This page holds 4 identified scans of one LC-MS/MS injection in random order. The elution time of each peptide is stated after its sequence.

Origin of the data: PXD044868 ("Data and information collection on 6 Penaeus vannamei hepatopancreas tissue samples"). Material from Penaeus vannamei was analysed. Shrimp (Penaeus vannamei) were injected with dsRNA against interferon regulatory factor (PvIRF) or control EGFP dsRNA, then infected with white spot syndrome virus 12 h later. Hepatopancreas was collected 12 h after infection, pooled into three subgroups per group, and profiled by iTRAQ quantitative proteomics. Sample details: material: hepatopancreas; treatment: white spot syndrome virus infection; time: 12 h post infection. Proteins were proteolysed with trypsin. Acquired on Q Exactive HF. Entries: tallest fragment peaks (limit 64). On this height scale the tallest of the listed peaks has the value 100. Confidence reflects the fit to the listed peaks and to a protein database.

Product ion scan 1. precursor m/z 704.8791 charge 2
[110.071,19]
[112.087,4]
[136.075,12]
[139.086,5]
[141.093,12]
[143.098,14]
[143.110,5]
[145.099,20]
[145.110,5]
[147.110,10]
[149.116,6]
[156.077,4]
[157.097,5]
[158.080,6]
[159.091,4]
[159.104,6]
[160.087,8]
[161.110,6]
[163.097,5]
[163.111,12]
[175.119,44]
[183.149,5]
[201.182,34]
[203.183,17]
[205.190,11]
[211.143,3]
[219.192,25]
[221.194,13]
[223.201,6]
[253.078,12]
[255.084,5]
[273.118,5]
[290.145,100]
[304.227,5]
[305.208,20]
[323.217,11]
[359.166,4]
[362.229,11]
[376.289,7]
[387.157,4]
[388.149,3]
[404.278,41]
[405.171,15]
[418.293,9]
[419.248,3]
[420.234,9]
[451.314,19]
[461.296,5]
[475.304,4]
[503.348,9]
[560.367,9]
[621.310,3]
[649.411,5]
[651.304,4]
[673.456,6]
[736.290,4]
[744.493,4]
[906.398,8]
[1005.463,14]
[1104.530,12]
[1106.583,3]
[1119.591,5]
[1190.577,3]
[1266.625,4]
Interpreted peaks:
112.087 → R-NH3 immonium
175.119 → y1
273.118 → y2-NH3
290.145 → y2
376.289 → a1
387.157 → y3-H2O
388.149 → y3-NH3
404.278 → b1
405.171 → y3
503.348 → b2
560.367 → b3
673.456 → b4
736.290 → y6
744.493 → b5
906.398 → y8
1005.463 → y9
1119.591 → b8
Proposed peptide: [iTRAQ8plex]-VVGIAMEN[Deamidated]DR
Assignment confidence: 0.99
Retention time: 38.2 min

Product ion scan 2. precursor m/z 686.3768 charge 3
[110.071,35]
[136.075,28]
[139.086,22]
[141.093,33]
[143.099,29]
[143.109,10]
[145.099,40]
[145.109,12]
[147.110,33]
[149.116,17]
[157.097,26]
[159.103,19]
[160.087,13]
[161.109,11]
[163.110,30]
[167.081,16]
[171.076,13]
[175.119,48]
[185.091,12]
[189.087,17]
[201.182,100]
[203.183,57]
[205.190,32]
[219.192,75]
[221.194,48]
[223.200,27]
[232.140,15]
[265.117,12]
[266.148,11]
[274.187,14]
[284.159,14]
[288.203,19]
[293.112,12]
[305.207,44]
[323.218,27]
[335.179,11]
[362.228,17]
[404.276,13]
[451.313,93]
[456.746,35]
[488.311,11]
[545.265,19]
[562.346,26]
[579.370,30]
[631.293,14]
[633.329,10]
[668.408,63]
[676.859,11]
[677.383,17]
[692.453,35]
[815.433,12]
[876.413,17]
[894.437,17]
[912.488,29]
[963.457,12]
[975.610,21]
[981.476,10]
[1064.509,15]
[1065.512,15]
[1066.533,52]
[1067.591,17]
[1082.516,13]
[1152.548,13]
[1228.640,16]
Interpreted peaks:
305.207 → whole tag
362.228 → b1
451.313 → y1
488.311 → y6^2
562.346 → y2-NH3
579.370 → y2
692.453 → y3
894.437 → b7
963.457 → b8-H2O
975.610 → y6
981.476 → b8
1064.509 → b9-H2O
1065.512 → b9-H2O isotope
1082.516 → b9
Proposed peptide: [iTRAQ8plex]-GTTSEGGSTPSVLQK[iTRAQ8plex]
Assignment confidence: 0.99
Retention time: 27.2 min

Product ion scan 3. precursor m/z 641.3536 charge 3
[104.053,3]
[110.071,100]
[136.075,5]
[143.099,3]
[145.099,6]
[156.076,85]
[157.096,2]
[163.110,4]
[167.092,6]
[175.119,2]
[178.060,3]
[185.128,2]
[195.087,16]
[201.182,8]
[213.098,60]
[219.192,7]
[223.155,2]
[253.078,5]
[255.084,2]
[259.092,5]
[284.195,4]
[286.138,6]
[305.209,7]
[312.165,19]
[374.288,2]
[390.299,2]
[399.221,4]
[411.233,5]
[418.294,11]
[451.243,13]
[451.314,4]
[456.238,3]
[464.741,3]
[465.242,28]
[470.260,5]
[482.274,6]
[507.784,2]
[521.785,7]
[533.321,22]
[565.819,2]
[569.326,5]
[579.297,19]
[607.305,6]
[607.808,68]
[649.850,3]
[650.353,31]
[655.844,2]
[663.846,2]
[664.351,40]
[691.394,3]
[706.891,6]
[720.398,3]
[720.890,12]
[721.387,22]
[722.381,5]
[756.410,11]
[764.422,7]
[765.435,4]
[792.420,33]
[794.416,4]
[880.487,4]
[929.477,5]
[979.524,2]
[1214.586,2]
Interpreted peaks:
104.053 → M immonium
110.071 → H immonium
156.076 → y1
157.096 → int VG
185.128 → int IA
195.087 → y2-H2O
213.098 → y2
284.195 → int GLI
286.138 → int LDG
305.209 → whole tag
312.165 → y3
390.299 → a1
399.221 → int LDGL
411.233 → y4
418.294 → b1
456.238 → b6-H2O^2
465.242 → b6^2
482.274 → y5
521.785 → b7^2
533.321 → b2
565.819 → y11^2
579.297 → b8^2
607.808 → b9^2
720.890 → b11^2
721.387 → b4
756.410 → b12^2
764.422 → a5
792.420 → b5
880.487 → y9
929.477 → b6
Proposed peptide: [iTRAQ8plex]-IDMGAHLDGLIAVVGH
Assignment confidence: 0.99
Retention time: 53.2 min

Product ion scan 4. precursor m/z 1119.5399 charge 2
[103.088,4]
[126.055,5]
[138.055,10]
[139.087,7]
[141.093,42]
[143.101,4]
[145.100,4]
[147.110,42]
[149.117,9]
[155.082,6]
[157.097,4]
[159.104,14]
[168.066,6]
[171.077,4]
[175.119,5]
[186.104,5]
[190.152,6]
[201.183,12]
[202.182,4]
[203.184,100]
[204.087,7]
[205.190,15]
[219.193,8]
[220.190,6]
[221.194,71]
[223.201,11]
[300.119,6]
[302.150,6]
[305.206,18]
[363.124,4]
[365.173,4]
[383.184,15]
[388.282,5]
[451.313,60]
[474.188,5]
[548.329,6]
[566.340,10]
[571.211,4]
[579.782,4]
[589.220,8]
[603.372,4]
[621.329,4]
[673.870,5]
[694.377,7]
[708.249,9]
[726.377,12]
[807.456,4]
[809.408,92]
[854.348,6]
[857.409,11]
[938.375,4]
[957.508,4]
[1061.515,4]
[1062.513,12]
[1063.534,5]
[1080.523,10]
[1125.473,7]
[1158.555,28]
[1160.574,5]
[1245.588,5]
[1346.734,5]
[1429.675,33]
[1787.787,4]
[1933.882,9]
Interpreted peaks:
300.119 → int DPS
302.150 → int PGF
451.313 → y1
548.329 → y2-H2O
566.340 → y2
579.782 → y7^2
694.377 → b3
708.249 → int PGFMC[Carbamidomethyl]D
726.377 → y3
809.408 → b4
857.409 → y4
1061.515 → y6
1062.513 → b7-H2O
1080.523 → b7
1158.555 → y7
1160.574 → b8-NH3
1245.588 → y8
1429.675 → y10
1787.787 → b13
Proposed peptide: TC[Carbamidomethyl]K[iTRAQ8plex]DPSSPGFMC[Carbamidomethyl]DK[iTRAQ8plex]
Assignment confidence: 0.99
Retention time: 28.4 min